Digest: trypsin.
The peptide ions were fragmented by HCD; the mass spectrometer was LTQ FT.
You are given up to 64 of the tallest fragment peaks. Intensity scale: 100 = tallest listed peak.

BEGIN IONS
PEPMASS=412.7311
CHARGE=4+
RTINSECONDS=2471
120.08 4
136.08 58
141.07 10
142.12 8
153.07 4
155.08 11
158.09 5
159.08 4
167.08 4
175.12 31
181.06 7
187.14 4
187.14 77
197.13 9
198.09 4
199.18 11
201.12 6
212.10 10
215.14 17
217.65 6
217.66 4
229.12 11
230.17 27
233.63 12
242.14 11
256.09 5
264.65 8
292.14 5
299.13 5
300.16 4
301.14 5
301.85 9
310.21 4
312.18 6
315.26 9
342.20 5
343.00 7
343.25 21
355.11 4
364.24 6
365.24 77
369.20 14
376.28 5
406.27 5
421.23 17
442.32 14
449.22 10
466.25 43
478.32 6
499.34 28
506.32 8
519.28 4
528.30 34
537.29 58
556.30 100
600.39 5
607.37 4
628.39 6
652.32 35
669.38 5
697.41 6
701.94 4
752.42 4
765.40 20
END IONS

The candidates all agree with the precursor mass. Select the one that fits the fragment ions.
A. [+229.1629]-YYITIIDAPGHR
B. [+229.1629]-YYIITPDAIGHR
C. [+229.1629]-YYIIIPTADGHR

Best fit: A

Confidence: 0.99
Fragment assignments:
136.08 immonium Y
155.08 internal PG
158.09 y1-NH3
175.12 y1
187.14 internal IT-CO
197.13 internal IT-H2O
201.12 internal ID-CO
215.14 internal IT
229.12 internal ID
230.17 cleaved tag
233.63 y4++
292.14 internal PGH
300.16 internal IDA
312.18 y2
342.20 internal IID
365.24 a1
369.20 y3
449.22 y4-NH3
466.25 y4
528.30 a2
537.29 y5
556.30 b2
652.32 y6
669.38 b3
752.42 b4-H2O
765.40 y7